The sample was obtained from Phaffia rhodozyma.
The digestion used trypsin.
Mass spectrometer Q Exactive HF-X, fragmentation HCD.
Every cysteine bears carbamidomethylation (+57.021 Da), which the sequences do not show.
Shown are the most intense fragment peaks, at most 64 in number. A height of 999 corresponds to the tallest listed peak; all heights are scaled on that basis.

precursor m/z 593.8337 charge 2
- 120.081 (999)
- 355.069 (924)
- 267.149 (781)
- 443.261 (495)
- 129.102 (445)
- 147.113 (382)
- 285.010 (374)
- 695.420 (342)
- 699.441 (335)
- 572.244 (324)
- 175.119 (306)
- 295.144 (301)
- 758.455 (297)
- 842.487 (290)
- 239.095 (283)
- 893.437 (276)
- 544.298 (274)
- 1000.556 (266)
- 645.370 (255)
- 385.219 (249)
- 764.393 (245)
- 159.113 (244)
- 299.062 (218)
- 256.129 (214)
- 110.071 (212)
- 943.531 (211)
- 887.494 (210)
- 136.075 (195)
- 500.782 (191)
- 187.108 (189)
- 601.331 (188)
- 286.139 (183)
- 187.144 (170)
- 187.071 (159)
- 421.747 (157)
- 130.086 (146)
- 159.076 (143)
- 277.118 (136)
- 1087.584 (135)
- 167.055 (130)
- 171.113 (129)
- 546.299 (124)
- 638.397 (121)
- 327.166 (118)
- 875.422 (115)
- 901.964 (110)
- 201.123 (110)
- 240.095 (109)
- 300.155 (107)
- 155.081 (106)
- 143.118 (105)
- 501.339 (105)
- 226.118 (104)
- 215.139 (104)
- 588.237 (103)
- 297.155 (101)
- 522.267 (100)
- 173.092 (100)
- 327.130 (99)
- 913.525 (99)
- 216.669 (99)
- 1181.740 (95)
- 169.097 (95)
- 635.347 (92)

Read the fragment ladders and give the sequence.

With m/z 593.8337 and charge 2+, the precursor has a neutral mass of 1185.653 Da.

The y ions, taken from the C-terminus, build up from water plus a proton (19.018):
y1 147.113: +128.095 = K
y 501.339: +354.226 = a stretch of undetermined residues
y 638.397: +137.058 = H
y 695.420: +57.023 = G
y 842.487: +147.067 = F
y 913.525: +71.038 = A
y 1000.556: +87.031 = S
y 1087.584: +87.028 = S
From the end of the y ladder to the whole peptide (MH+): 99.08 = V

Result: VSSAFGH(354.226 Da)K, incomplete where a mass is shown.

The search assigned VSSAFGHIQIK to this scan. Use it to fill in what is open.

354.226 Da is IQI, whose residues add up to 354.227.
Whole peptide: calculated 1185.651 Da, measured 1185.653.

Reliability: 99%
What each peak is: 110.071 [Imm-H] | 120.081 [Imm-F] | 129.102 [y1-H2O+] | 130.086 [y1-NH3+] | 147.113 [y1+] | 159.113 [a2+] | 169.097 [b2-H2O+] | 187.108 [b2+] | 256.129 [b3-H2O+] | 327.166 [b4-H2O+] | 421.747 [y7++] | 500.782 [y9++] | 501.339 [y4+] | 544.298 [y10++] | 638.397 [y5+] | 695.420 [y6+] | 842.487 [y7+] | 913.525 [y8+] | 1000.556 [y9+] | 1087.584 [y10+]
Looks chimeric with: FFEYGTPAQK [z=2] - 295.144 [b2+] | 443.261 [y4+] | 601.331 [y6+] | 764.393 [y7+] | 893.437 [y8+]